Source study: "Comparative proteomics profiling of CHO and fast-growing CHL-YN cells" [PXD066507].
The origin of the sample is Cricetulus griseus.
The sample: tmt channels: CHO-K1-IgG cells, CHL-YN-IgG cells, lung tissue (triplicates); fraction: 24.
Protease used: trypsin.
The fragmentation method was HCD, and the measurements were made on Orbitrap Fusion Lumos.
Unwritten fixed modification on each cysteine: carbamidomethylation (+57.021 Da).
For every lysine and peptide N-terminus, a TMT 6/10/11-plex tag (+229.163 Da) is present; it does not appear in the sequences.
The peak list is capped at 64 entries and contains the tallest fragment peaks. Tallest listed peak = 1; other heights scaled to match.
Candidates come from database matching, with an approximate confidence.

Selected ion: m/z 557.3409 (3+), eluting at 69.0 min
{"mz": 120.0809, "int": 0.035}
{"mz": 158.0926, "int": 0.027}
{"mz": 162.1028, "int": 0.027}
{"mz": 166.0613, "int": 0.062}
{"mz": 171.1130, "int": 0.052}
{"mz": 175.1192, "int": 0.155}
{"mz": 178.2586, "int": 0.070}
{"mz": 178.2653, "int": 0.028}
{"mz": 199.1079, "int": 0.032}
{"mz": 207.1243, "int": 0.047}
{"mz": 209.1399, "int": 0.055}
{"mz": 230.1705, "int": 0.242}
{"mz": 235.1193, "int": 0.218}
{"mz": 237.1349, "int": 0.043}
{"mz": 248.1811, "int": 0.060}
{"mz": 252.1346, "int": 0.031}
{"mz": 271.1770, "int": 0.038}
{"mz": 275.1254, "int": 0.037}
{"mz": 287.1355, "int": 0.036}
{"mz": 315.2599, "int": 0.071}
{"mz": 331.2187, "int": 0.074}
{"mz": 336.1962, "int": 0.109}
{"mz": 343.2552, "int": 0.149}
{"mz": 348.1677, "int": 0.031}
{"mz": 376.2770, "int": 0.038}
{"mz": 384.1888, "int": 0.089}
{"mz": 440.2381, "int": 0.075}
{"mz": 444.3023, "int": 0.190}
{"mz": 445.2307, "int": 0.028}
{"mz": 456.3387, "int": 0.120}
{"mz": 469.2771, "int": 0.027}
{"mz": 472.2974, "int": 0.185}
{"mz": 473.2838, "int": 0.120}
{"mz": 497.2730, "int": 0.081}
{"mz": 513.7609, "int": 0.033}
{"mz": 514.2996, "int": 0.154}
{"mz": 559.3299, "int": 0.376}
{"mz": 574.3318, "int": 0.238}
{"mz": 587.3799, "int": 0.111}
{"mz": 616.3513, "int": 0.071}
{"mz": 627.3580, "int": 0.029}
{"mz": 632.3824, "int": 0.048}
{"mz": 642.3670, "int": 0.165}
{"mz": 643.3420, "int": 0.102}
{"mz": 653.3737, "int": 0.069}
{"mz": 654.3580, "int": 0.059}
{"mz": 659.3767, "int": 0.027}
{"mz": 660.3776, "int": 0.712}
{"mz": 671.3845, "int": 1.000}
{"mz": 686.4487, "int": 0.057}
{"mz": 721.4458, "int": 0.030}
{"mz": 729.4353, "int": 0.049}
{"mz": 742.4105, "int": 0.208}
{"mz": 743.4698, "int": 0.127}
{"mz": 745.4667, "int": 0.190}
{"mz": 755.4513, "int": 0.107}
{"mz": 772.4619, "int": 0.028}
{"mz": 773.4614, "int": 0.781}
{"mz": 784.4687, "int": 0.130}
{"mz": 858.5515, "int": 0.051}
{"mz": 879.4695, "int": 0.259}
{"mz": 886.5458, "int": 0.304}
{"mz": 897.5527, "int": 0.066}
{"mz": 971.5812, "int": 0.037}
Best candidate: TLDTLLLPTANIR, probability 99%
Formula: C72[13C]4H133N18[15N]O22
Calculated mass: 1668.9977 Da
Share of listed intensity explained: 67%
Bonds covered: 10 of 12
Residues the ladder does not order: A10-I12
Fragment annotation:
{"mz": 120.0809, "int": 0.035} <none>
{"mz": 158.0926, "int": 0.027} <y1-NH3>
{"mz": 162.1028, "int": 0.027} <none>
{"mz": 166.0613, "int": 0.062} <none>
{"mz": 171.1130, "int": 0.052} <int(PT-CO)>
{"mz": 175.1192, "int": 0.155} <y1>
{"mz": 178.2586, "int": 0.070} <none>
{"mz": 178.2653, "int": 0.028} <none>
{"mz": 199.1079, "int": 0.032} <int(PT)>
{"mz": 207.1243, "int": 0.047} <none>
{"mz": 209.1399, "int": 0.055} <none>
{"mz": 230.1705, "int": 0.242} <intact tag>
{"mz": 235.1193, "int": 0.218} <none>
{"mz": 237.1349, "int": 0.043} <none>
{"mz": 248.1811, "int": 0.060} <none>
{"mz": 252.1346, "int": 0.031} <none>
{"mz": 271.1770, "int": 0.038} <y2-NH3>
{"mz": 275.1254, "int": 0.037} <none>
{"mz": 287.1355, "int": 0.036} <int(TAN)>
{"mz": 315.2599, "int": 0.071} <none>
{"mz": 331.2187, "int": 0.074} <b1>
{"mz": 336.1962, "int": 0.109} <y6++>
{"mz": 343.2552, "int": 0.149} <none>
{"mz": 348.1677, "int": 0.031} <none>
{"mz": 376.2770, "int": 0.038} <none>
{"mz": 384.1888, "int": 0.089} <int(PTAN)>
{"mz": 440.2381, "int": 0.075} <none>
{"mz": 444.3023, "int": 0.190} <b2>
{"mz": 445.2307, "int": 0.028} <none>
{"mz": 456.3387, "int": 0.120} <none>
{"mz": 469.2771, "int": 0.027} <none>
{"mz": 472.2974, "int": 0.185} <none>
{"mz": 473.2838, "int": 0.120} <y4>
{"mz": 497.2730, "int": 0.081} <int(PTANI)>
{"mz": 513.7609, "int": 0.033} <none>
{"mz": 514.2996, "int": 0.154} <none>
{"mz": 559.3299, "int": 0.376} <b3>
{"mz": 574.3318, "int": 0.238} <y5>
{"mz": 587.3799, "int": 0.111} <none>
{"mz": 616.3513, "int": 0.071} <none>
{"mz": 627.3580, "int": 0.029} <none>
{"mz": 632.3824, "int": 0.048} <a4>
{"mz": 642.3670, "int": 0.165} <b4-H2O>
{"mz": 643.3420, "int": 0.102} <none>
{"mz": 653.3737, "int": 0.069} <y6-H2O>
{"mz": 654.3580, "int": 0.059} <y6-NH3>
{"mz": 659.3767, "int": 0.027} <none>
{"mz": 660.3776, "int": 0.712} <b4>
{"mz": 671.3845, "int": 1.000} <y6>
{"mz": 686.4487, "int": 0.057} <none>
{"mz": 721.4458, "int": 0.030} <none>
{"mz": 729.4353, "int": 0.049} <none>
{"mz": 742.4105, "int": 0.208} <none>
{"mz": 743.4698, "int": 0.127} <none>
{"mz": 745.4667, "int": 0.190} <a5>
{"mz": 755.4513, "int": 0.107} <b5-H2O>
{"mz": 772.4619, "int": 0.028} <none>
{"mz": 773.4614, "int": 0.781} <b5>
{"mz": 784.4687, "int": 0.130} <y7>
{"mz": 858.5515, "int": 0.051} <a6>
{"mz": 879.4695, "int": 0.259} <none>
{"mz": 886.5458, "int": 0.304} <b6>
{"mz": 897.5527, "int": 0.066} <y8>
{"mz": 971.5812, "int": 0.037} <none>